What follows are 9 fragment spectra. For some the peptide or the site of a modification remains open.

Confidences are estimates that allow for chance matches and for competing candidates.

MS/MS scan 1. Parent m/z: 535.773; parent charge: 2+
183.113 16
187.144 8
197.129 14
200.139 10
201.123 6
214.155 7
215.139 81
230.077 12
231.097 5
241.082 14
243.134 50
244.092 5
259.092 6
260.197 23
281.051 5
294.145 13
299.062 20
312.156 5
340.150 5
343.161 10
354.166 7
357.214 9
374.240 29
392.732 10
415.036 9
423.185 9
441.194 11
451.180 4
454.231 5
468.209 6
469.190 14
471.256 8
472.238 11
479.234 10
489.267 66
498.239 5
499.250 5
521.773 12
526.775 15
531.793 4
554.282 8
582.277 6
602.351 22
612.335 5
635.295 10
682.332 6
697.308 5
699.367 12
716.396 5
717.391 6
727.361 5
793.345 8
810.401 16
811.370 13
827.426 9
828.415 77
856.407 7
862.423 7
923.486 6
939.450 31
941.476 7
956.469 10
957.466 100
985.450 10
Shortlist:
1) LEEN(-17.03)IDNIK (moderate)
Observed mass: 1069.531 Da
Ions assigned:
183.113 16 ?
187.144 8 ?
197.129 14 ?
200.139 10 ?
201.123 6 ?
214.155 7 ?
215.139 81 a2
230.077 12 int. DN
231.097 5 int. EE-CO
241.082 14 int. EE-H2O
243.134 50 b2
244.092 5 ?
259.092 6 int. EE
260.197 23 y2
281.051 5 ?
294.145 13 ?
299.062 20 ?
312.156 5 ?
340.150 5 int. EN(-17.03)I
343.161 10 int. IDN
354.166 7 b3-H2O
357.214 9 y3-NH3
374.240 29 y3
392.732 10 ?
415.036 9 ?
423.185 9 ?
441.194 11 a4
451.180 4 b4-H2O
454.231 5 ?
468.209 6 ?
469.190 14 b4
471.256 8 y4-H2O
472.238 11 y4-NH3
479.234 10 y8++
489.267 66 y4
498.239 5 ?
499.250 5 ?
521.773 12 ?
526.775 15 ?
531.793 4 ?
554.282 8 a5
582.277 6 b5
602.351 22 y5
612.335 5 ?
635.295 10 ?
682.332 6 ?
697.308 5 b6
699.367 12 y6
716.396 5 ?
717.391 6 ?
727.361 5 ?
793.345 8 ?
810.401 16 y7-H2O
811.370 13 ?
827.426 9 ?
828.415 77 y7
856.407 7 ?
862.423 7 ?
923.486 6 ?
939.450 31 y8-H2O
941.476 7 ?
956.469 10 ?
957.466 100 ?
985.450 10 ?

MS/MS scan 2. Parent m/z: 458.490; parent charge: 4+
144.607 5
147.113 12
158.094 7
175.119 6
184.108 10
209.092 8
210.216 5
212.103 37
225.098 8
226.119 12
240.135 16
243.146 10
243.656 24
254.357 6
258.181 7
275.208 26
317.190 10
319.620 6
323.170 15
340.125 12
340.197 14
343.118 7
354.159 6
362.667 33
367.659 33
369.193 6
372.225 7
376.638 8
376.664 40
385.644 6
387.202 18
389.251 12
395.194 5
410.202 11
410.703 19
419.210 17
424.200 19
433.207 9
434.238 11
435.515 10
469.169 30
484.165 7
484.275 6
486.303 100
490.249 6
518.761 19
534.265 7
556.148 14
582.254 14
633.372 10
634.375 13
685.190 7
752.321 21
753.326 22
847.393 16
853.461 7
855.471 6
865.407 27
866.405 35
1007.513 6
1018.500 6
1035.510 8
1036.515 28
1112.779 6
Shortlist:
1) HSDELTS(-18.01)LLGYFPNKK (weak)
2) HSDELT(-18.01)SLLGYFPNKK (weak)
Observed mass: 1829.931 Da
Ions assigned for the leading candidate:
144.607 5 ?
147.113 12 y1
158.094 7 ?
175.119 6 ?
184.108 10 int. PN-CO
209.092 8 ?
210.216 5 ?
212.103 37 int. PN
225.098 8 b2
226.119 12 ?
240.135 16 ?
243.146 10 int. NK
243.656 24 y4++
254.357 6 ?
258.181 7 y2-NH3
275.208 26 y2
317.190 10 y5++
319.620 6 ?
323.170 15 ?
340.125 12 b3
340.197 14 int. PNK
343.118 7 ?
354.159 6 ?
362.667 33 ?
367.659 33 b7-H2O++
369.193 6 ?
372.225 7 y3-NH3
376.638 8 ?
376.664 40 b7++
385.644 6 ?
387.202 18 ?
389.251 12 y3
395.194 5 ?
410.202 11 ?
410.703 19 ?
419.210 17 ?
424.200 19 b8-H2O++
433.207 9 b8++
434.238 11 ?
435.515 10 ?
469.169 30 b4
484.165 7 ?
484.275 6 ?
486.303 100 y4
490.249 6 ?
518.761 19 ?
534.265 7 ?
556.148 14 ?
582.254 14 b5
633.372 10 y5
634.375 13 ?
685.190 7 ?
752.321 21 b7
753.326 22 ?
847.393 16 b8-H2O
853.461 7 y7
855.471 6 ?
865.407 27 b8
866.405 35 ?
1007.513 6 a10
1018.500 6 ?
1035.510 8 b10
1036.515 28 ?
1112.779 6 ?

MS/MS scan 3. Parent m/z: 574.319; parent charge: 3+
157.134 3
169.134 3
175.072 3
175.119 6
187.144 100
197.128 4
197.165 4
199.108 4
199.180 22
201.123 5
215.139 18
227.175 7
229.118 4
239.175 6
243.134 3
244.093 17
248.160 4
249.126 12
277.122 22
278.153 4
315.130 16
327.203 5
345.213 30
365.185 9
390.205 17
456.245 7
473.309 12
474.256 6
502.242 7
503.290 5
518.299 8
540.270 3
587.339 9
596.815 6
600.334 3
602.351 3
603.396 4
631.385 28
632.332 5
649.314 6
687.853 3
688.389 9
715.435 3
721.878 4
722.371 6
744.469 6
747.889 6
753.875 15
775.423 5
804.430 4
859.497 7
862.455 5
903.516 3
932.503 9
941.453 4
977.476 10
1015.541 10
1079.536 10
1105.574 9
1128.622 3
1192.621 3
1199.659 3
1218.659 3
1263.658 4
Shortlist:
1) KLLM(+31.99)LIDSSTLEPTK (strong)
Mods: dioxidation on M4
Bonds covered: 10 of 14
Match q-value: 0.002
Observed mass: 1719.935 Da
Ions assigned:
157.134 3 ?
169.134 3 b3-H2O++
175.072 3 ?
175.119 6 ?
187.144 100 ?
197.128 4 ?
197.165 4 ?
199.108 4 ?
199.180 22 ?
201.123 5 ?
215.139 18 ?
227.175 7 ?
229.118 4 y4-NH3++
239.175 6 ?
243.134 3 ?
244.093 17 ?
248.160 4 y2
249.126 12 ?
277.122 22 ?
278.153 4 ?
315.130 16 ?
327.203 5 y3-H2O
345.213 30 y3
365.185 9 ?
390.205 17 int. LLM(+31.99)
456.245 7 y4-H2O
473.309 12 ?
474.256 6 y4
502.242 7 ?
503.290 5 int. LLM(+31.99)L
518.299 8 b4
540.270 3 ?
587.339 9 y5
596.815 6 ?
600.334 3 ?
602.351 3 ?
603.396 4 ?
631.385 28 b5
632.332 5 ?
649.314 6 ?
687.853 3 ?
688.389 9 y6
715.435 3 ?
721.878 4 ?
722.371 6 ?
744.469 6 b6
747.889 6 ?
753.875 15 ?
775.423 5 y7
804.430 4 ?
859.497 7 b7
862.455 5 y8
903.516 3 ?
932.503 9 ?
941.453 4 ?
977.476 10 y9
1015.541 10 b9-H2O
1079.536 10 ?
1105.574 9 ?
1128.622 3 ?
1192.621 3 ?
1199.659 3 ?
1218.659 3 ?
1263.658 4 ?

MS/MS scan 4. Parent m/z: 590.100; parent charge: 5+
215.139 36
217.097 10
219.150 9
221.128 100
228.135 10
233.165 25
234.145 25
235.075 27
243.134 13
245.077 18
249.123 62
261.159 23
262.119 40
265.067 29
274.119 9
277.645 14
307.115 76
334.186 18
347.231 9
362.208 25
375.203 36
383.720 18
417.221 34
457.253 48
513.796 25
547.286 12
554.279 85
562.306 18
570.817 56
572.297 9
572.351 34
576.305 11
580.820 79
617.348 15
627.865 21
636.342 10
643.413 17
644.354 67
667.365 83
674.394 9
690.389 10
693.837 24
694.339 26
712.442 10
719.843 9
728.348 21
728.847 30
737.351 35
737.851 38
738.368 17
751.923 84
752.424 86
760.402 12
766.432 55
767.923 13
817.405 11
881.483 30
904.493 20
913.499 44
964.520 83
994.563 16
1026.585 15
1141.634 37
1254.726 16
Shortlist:
1) VTM(+15.99)LRPK(+57.02)EDENSWFNLFVIHQNR (weak)
2) VTM(+15.99)LRPKE(+57.02)DENSWFNLFVIHQNR (very weak)
3) (+57.02)-VTM(+15.99)LRPKEDENSWFNLFVIHQNR (very weak)
4) VTM(+15.99)LRPKED(+57.02)ENSWFNLFVIHQNR (very weak)
Observed mass: 2945.464 Da
Ions assigned for the leading candidate:
215.139 36 ?
217.097 10 ?
219.150 9 ?
221.128 100 ?
228.135 10 ?
233.165 25 ?
234.145 25 ?
235.075 27 ?
243.134 13 ?
245.077 18 ?
249.123 62 ?
261.159 23 ?
262.119 40 ?
265.067 29 ?
274.119 9 ?
277.645 14 y4++
307.115 76 ?
334.186 18 y5++
347.231 9 ?
362.208 25 ?
375.203 36 y6-NH3++
383.720 18 y6++
417.221 34 y3
457.253 48 y7++
513.796 25 y8++
547.286 12 ?
554.279 85 y4
562.306 18 y9-NH3++
570.817 56 y9++
572.297 9 b9++
572.351 34 ?
576.305 11 ?
580.820 79 ?
617.348 15 b5
627.865 21 ?
636.342 10 ?
643.413 17 ?
644.354 67 y10++
667.365 83 y5
674.394 9 ?
690.389 10 ?
693.837 24 b11++
694.339 26 b11++ iso1
712.442 10 ?
719.843 9 ?
728.348 21 b12-H2O++
728.847 30 b12-NH3++
737.351 35 b12++
737.851 38 b12++ iso1
738.368 17 ?
751.923 84 ?
752.424 86 ?
760.402 12 ?
766.432 55 y6
767.923 13 ?
817.405 11 ?
881.483 30 ?
904.493 20 ?
913.499 44 y7
964.520 83 ?
994.563 16 ?
1026.585 15 y8
1141.634 37 ?
1254.726 16 ?

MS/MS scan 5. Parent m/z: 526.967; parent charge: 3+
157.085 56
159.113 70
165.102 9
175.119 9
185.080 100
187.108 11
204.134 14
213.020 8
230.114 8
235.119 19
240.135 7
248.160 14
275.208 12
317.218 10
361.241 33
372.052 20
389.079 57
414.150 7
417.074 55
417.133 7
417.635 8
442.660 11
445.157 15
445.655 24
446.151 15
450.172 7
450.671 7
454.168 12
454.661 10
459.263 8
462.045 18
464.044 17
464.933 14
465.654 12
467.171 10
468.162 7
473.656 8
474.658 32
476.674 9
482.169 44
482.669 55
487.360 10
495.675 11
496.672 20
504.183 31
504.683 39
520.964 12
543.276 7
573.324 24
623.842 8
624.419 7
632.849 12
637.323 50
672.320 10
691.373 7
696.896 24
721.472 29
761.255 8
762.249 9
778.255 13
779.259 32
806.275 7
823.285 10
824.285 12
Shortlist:
1) SVKEN(+0.98)GLEPHLVKK (moderate)
Observed mass: 1577.879 Da
Ions assigned:
157.085 56 ?
159.113 70 a2
165.102 9 ?
175.119 9 ?
185.080 100 ?
187.108 11 b2
204.134 14 ?
213.020 8 ?
230.114 8 ?
235.119 19 ?
240.135 7 ?
248.160 14 ?
275.208 12 y2
317.218 10 ?
361.241 33 y6++
372.052 20 ?
389.079 57 ?
414.150 7 ?
417.074 55 ?
417.133 7 ?
417.635 8 ?
442.660 11 ?
445.157 15 ?
445.655 24 ?
446.151 15 ?
450.172 7 ?
450.671 7 ?
454.168 12 ?
454.661 10 ?
459.263 8 ?
462.045 18 ?
464.044 17 ?
464.933 14 y12+++
465.654 12 ?
467.171 10 ?
468.162 7 ?
473.656 8 ?
474.658 32 ?
476.674 9 ?
482.169 44 ?
482.669 55 ?
487.360 10 y4
495.675 11 ?
496.672 20 ?
504.183 31 ?
504.683 39 ?
520.964 12 prec-H2O+++
543.276 7 ?
573.324 24 ?
623.842 8 y11-H2O++
624.419 7 y5
632.849 12 y11++
637.323 50 ?
672.320 10 ?
691.373 7 ?
696.896 24 y12++
721.472 29 y6
761.255 8 ?
762.249 9 ?
778.255 13 ?
779.259 32 ?
806.275 7 ?
823.285 10 ?
824.285 12 ?

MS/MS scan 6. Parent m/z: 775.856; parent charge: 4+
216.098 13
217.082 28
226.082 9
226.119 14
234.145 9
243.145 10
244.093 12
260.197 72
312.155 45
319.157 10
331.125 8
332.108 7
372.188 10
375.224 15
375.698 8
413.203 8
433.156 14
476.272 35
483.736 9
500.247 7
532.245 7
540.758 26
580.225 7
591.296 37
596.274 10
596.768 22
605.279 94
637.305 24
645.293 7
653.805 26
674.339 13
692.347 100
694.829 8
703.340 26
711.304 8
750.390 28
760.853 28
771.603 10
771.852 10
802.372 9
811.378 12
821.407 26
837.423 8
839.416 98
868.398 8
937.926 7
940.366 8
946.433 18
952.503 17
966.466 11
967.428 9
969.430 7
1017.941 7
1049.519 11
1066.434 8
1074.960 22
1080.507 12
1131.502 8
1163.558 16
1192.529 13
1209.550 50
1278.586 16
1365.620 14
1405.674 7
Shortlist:
1) NKEQHLSENEPVDTNSDN(-17.03)NLFTDTDLK (weak)
2) NKEQHLSENEPVDTNSDNN(-17.03)LFTDTDLK (very weak)
Observed mass: 3099.395 Da
Ions assigned for the leading candidate:
216.098 13 int. TN
217.082 28 int. SE
226.082 9 int. EN-H2O
226.119 14 b2-NH3
234.145 9 ?
243.145 10 b2
244.093 12 int. EN
260.197 72 y2
312.155 45 int. PVD
319.157 10 b5++
331.125 8 int. SEN
332.108 7 int. DTD
372.188 10 b3
375.224 15 y3
375.698 8 b6++
413.203 8 int. PVDT
433.156 14 int. TDTD
476.272 35 y4
483.736 9 b8++
500.247 7 b4
532.245 7 b9-NH3++
540.758 26 b9++
580.225 7 ?
591.296 37 y5
596.274 10 b10-H2O++
596.768 22 b10-NH3++
605.279 94 b10++
637.305 24 b5
645.293 7 b11-NH3++
653.805 26 b11++
674.339 13 y6-H2O
692.347 100 y6
694.829 8 b12-NH3++
703.340 26 b12++
711.304 8 ?
750.390 28 b6
760.853 28 b13++
771.603 10 prec-NH3++++
771.852 10 prec-NH3++++ iso1
802.372 9 b14-H2O++
811.378 12 b14++
821.407 26 y7-H2O
837.423 8 b7
839.416 98 y7
868.398 8 b15++
937.926 7 y17-NH3++
940.366 8 ?
946.433 18 y17++
952.503 17 y8
966.466 11 b8
967.428 9 ?
969.430 7 b17++
1017.941 7 b18++
1049.519 11 y9-NH3
1066.434 8 ?
1074.960 22 b19++
1080.507 12 b9
1131.502 8 b20++
1163.558 16 y10
1192.529 13 b10-NH3
1209.550 50 b10
1278.586 16 y11
1365.620 14 y12
1405.674 7 b12

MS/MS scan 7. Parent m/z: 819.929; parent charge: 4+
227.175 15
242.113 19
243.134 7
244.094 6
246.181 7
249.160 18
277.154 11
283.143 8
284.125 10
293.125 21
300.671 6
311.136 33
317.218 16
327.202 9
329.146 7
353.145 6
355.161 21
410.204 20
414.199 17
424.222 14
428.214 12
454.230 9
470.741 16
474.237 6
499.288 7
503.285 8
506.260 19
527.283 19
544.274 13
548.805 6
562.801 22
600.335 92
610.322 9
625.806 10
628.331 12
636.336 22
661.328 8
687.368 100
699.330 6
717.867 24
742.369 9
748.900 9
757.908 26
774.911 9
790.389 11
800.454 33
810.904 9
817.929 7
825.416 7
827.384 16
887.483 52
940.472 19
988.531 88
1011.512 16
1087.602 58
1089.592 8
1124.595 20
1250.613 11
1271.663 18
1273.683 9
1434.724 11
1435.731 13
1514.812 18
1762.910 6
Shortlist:
1) IAPTKN(+0.98)EQQLFYISQPGSSVVTSLSPGEAVK (weak)
2) IAPTKNEQ(+0.98)QLFYISQPGSSVVTSLSPGEAVK (very weak)
3) IAPTKNEQQ(+0.98)LFYISQPGSSVVTSLSPGEAVK (very weak)
Observed mass: 3275.687 Da
Ions assigned for the leading candidate:
227.175 15 ?
242.113 19 int. PGS
243.134 7 ?
244.094 6 ?
246.181 7 y2
249.160 18 int. YI-CO
277.154 11 int. YI
283.143 8 int. QPG
284.125 10 int. PGE
293.125 21 ?
300.671 6 y6++
311.136 33 ?
317.218 16 y3
327.202 9 int. PTK
329.146 7 int. PGSS
353.145 6 ?
355.161 21 int. PGEA
410.204 20 ?
414.199 17 ?
424.222 14 int. LFY
428.214 12 int. PGSSV
454.230 9 int. PGEAV
470.741 16 ?
474.237 6 ?
499.288 7 ?
503.285 8 y5
506.260 19 b9++
527.283 19 int. PGSSVV
544.274 13 ?
548.805 6 ?
562.801 22 b10++
600.335 92 y6
610.322 9 ?
625.806 10 ?
628.331 12 ?
636.336 22 b11++
661.328 8 ?
687.368 100 y7
699.330 6 int. PTKN(+0.98)EQ
717.867 24 b12++
742.369 9 ?
748.900 9 y16-H2O++
757.908 26 y16++
774.911 9 ?
790.389 11 ?
800.454 33 y8
810.904 9 ?
817.929 7 b14++
825.416 7 ?
827.384 16 ?
887.483 52 y9
940.472 19 ?
988.531 88 y10
1011.512 16 b9
1087.602 58 y11
1089.592 8 ?
1124.595 20 b10
1250.613 11 ?
1271.663 18 b11
1273.683 9 ?
1434.724 11 b12
1435.731 13 b12 iso1
1514.812 18 y16
1762.910 6 b15

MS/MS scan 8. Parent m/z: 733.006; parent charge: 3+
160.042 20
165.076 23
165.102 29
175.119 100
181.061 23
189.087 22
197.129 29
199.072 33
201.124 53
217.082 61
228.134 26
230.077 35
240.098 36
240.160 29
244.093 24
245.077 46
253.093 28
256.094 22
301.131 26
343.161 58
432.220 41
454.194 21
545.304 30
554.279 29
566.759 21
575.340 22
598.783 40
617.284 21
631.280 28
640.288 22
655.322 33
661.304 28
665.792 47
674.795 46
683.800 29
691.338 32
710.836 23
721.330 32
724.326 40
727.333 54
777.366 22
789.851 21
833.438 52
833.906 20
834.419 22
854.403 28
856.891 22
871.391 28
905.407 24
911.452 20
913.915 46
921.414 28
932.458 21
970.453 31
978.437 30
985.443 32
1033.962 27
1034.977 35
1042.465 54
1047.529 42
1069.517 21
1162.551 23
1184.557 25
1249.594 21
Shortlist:
1) VFQGTDEQ(-17.03)LNDLYHNHQR (very weak)
Observed mass: 2195.996 Da
Ions assigned:
160.042 20 ?
165.076 23 ?
165.102 29 ?
175.119 100 y1
181.061 23 ?
189.087 22 ?
197.129 29 ?
199.072 33 ?
201.124 53 ?
217.082 61 ?
228.134 26 ?
230.077 35 ?
240.098 36 ?
240.160 29 ?
244.093 24 ?
245.077 46 ?
253.093 28 ?
256.094 22 ?
301.131 26 ?
343.161 58 ?
432.220 41 b4
454.194 21 ?
545.304 30 ?
554.279 29 y4
566.759 21 ?
575.340 22 ?
598.783 40 y9++
617.284 21 ?
631.280 28 b6-NH3
640.288 22 ?
655.322 33 y10++
661.304 28 ?
665.792 47 ?
674.795 46 ?
683.800 29 ?
691.338 32 y5
710.836 23 y11++
721.330 32 ?
724.326 40 ?
727.333 54 prec-NH3+++
777.366 22 ?
789.851 21 ?
833.438 52 ?
833.906 20 ?
834.419 22 ?
854.403 28 y6
856.891 22 ?
871.391 28 ?
905.407 24 ?
911.452 20 ?
913.915 46 ?
921.414 28 ?
932.458 21 ?
970.453 31 ?
978.437 30 ?
985.443 32 ?
1033.962 27 ?
1034.977 35 ?
1042.465 54 ?
1047.529 42 ?
1069.517 21 ?
1162.551 23 ?
1184.557 25 ?
1249.594 21 ?

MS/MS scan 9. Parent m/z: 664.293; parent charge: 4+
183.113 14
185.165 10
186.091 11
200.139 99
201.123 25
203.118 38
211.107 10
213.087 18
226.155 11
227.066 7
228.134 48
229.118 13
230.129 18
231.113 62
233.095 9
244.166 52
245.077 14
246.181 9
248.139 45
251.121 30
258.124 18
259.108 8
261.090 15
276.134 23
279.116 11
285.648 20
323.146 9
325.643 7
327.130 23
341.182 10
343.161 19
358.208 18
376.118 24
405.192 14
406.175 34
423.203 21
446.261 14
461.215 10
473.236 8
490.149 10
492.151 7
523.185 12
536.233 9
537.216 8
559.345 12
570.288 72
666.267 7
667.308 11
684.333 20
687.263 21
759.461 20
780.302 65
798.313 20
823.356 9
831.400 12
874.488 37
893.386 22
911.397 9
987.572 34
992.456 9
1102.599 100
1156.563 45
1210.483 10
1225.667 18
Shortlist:
1) QFFMEDIVLANHPDIFNPDNPK + an iron(III) ion in place of three protons (+52.911 Da) (site open) (weak)
Observed mass: 2653.143 Da
Ions assigned:
183.113 14 ?
185.165 10 ?
186.091 11 ?
200.139 99 ?
201.123 25 ?
203.118 38 ?
211.107 10 ?
213.087 18 ?
226.155 11 y2-H2O
227.066 7 ?
228.134 48 ?
229.118 13 ?
230.129 18 ?
231.113 62 ?
233.095 9 ?
244.166 52 y2
245.077 14 ?
246.181 9 ?
248.139 45 a2
251.121 30 ?
258.124 18 b2-H2O
259.108 8 b2-NH3
261.090 15 ?
276.134 23 b2
279.116 11 ?
285.648 20 y5++
323.146 9 int. ANH
325.643 7 ?
327.130 23 int. NPD
341.182 10 y3-NH3
343.161 19 ?
358.208 18 y3
376.118 24 int. MED
405.192 14 b3-H2O
406.175 34 b3-NH3
423.203 21 b3
446.261 14 ?
461.215 10 ?
473.236 8 y4
490.149 10 ?
492.151 7 ?
523.185 12 int. FMED
536.233 9 b4-H2O
537.216 8 b4-NH3
559.345 12 ?
570.288 72 y5
666.267 7 ?
667.308 11 y6-NH3
684.333 20 y6
687.263 21 ?
759.461 20 ?
780.302 65 b6-H2O
798.313 20 b6
823.356 9 ?
831.400 12 y7
874.488 37 ?
893.386 22 b7-H2O
911.397 9 b7
987.572 34 ?
992.456 9 b8-H2O
1102.599 100 ?
1156.563 45 ?
1210.483 10 ?
1225.667 18 ?

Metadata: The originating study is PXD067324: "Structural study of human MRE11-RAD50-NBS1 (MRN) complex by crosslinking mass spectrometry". Taxonomy: Homo sapiens. The digestion used trypsin. MS/MS acquired on Orbitrap Exploris 480. The peak lists were processed by MaxQuant, which moves fragments of known charge to their 1+ m/z.